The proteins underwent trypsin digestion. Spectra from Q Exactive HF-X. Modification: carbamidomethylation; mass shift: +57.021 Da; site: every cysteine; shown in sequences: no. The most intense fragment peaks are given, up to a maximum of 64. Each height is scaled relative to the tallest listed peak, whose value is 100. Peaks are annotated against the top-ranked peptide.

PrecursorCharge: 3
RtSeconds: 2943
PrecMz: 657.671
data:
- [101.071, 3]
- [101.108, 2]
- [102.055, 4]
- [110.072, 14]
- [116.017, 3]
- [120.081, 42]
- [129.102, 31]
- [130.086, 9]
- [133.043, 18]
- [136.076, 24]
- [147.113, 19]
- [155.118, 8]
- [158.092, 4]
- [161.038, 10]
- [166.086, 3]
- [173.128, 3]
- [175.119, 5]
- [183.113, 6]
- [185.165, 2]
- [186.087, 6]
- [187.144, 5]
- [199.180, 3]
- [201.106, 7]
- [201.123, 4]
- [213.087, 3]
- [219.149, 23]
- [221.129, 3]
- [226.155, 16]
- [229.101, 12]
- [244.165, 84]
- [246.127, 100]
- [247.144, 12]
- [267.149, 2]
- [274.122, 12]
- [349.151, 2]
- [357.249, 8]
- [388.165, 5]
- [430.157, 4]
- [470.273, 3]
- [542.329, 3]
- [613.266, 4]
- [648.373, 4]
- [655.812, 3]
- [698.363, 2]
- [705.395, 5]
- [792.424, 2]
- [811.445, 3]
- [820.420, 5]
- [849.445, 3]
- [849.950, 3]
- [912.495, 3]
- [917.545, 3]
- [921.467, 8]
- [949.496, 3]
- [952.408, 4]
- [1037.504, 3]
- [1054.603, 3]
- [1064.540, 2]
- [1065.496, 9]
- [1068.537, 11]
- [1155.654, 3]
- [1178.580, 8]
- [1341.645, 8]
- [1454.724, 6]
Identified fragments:
147.113,y(1) +K
244.165,y(2) +P
357.249,y(3) +I
917.545,y(8)
1054.603,y(9) +H
1155.654,y(10) +T
792.424,y(14) 2+
849.445,y(15) 2+ +N
274.122,b(2) +CI
388.165,b(3) +N
613.266,b(11) 2+
129.102,y(1)-H2O
130.086,y(1)-NH3
226.155,y(2)-H2O
133.043,a(1)
246.127,a(2)
158.092,internal NA-CO
186.087,internal NA
430.157,internal NAED
101.108,immonium K
102.055,immonium E
110.072,immonium H
136.076,immonium Y
849.950,y(15) 2+ iso1
Top candidate: CINAEDITHNGIIYIPK
Est. probability: 99%
Elemental formula: C87H139N23O27S; Share of listed intensity explained: 60%; Bonds covered: 9 of 16; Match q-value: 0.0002; Neutral mass: 1969.991 Da; Order not shown by the fragments: C1-I2, A4-I7, N10-G11, I12-Y14
Another precursor seems to contribute: VFFTDYGQIPK, charge 2, m/z 657.84; its peaks: b(2) 247.144, y(5) 542.329, y(6) 705.395, y(7) 820.420, y(8) 921.467, y(9) 1068.537